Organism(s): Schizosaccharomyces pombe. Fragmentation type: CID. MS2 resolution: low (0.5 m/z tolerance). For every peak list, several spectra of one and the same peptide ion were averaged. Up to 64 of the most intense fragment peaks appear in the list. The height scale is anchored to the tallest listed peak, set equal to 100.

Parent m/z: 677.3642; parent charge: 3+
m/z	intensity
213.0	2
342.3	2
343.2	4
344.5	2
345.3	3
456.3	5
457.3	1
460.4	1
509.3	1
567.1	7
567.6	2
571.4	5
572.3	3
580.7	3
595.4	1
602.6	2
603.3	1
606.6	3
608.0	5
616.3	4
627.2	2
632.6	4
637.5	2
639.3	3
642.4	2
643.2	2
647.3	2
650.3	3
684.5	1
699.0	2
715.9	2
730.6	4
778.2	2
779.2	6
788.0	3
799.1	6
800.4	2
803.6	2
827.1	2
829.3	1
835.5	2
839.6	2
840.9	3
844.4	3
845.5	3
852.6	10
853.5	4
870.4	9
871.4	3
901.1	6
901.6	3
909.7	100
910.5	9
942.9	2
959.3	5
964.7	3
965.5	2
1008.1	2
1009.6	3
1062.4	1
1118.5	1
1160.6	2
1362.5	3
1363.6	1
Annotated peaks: 343.2 = y3 +PVK, 571.4 = y5 +DI, 870.4 = y8 +ADL, 642.4 = y11^2 +HYI, 852.6 = y14^2 +FC(cam)L, 909.7 = y15^2 +N, 959.3 = y16^2 +V, 1160.6 = b9, 580.7 = b9^2, 730.6 = b12^2 +ADL, 788.0 = b13^2 +D, 844.4 = b14^2 +I, 835.5 = b14-H2O^2, 871.4 = y8 isotope
Best hit: LVNFC(cam)LHYIADLDIPVK (confident, 99%)
PTMs: carbamidomethylation on C5; Molecular formula: C95H148N22O25S; Explained intensity: 54%; Bond coverage: 8 of 16; Protein: Phosphomannomutase (pmm1, Q9UTJ2); Position in protein: 109-125